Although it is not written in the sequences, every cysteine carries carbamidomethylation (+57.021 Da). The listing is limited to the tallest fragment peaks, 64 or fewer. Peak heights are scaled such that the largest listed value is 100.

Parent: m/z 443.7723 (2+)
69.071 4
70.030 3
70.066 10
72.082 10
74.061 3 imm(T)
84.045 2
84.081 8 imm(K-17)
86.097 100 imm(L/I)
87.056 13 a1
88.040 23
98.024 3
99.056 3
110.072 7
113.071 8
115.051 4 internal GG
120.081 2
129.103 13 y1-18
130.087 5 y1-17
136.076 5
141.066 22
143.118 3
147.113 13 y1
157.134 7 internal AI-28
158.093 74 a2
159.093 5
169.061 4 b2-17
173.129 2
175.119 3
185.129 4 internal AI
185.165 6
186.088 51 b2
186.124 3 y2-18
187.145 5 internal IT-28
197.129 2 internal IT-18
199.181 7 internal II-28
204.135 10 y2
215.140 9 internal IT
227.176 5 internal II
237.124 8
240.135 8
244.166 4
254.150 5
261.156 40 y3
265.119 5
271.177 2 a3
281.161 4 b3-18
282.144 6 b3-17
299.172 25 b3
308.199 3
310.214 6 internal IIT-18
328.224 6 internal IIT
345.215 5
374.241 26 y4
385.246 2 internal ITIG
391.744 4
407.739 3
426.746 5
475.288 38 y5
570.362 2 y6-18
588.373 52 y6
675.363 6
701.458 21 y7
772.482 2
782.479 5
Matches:
#1 NAIITIGGK | high
PTMs: none; Elemental formula: C39H71N11O12; Calculated monoisotopic mass: 885.5284 Da; Error: +1.9 ppm; Matched intensity: 76%; Bonds covered: 7 of 8; Protein: Glycosyl hydrolase, family 2 (PBR_0787, D8E0G2); Taxon: Segatella baroniae; Observed mass: 885.530 Da

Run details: The specimen is from Segatella baroniae B14. Proteolytic enzyme: trypsin. Spectra from Q Exactive HF, fragmentation method HCD.